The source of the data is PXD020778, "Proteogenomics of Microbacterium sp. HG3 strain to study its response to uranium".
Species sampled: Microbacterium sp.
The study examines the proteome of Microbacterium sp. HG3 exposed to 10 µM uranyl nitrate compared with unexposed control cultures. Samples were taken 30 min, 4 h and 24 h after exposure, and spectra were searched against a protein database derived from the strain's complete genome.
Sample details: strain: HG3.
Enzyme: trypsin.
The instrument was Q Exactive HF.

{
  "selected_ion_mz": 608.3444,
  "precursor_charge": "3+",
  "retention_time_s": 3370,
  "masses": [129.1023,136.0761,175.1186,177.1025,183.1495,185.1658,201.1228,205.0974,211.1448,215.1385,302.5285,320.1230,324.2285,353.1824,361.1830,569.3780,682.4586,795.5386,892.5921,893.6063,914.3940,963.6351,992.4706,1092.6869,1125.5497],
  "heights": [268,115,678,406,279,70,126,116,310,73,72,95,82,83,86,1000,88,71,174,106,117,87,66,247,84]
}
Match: TSRRDDEAPLIPILAR
Estimated probability: 90%
Molecular formula: C78H135N25O25
Error: +2.9 ppm
Bond coverage: 7 of 15
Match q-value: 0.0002
Identified fragments: y1 175.1186 | y5 569.3780 | y6 682.4586 | y7 795.5386 | y8 892.5921 | y9 963.6351 | y10 1092.6869 | b8-NH3 914.3940 | internal PL-CO 183.1495 | internal PL 211.1448 | internal PLI 324.2285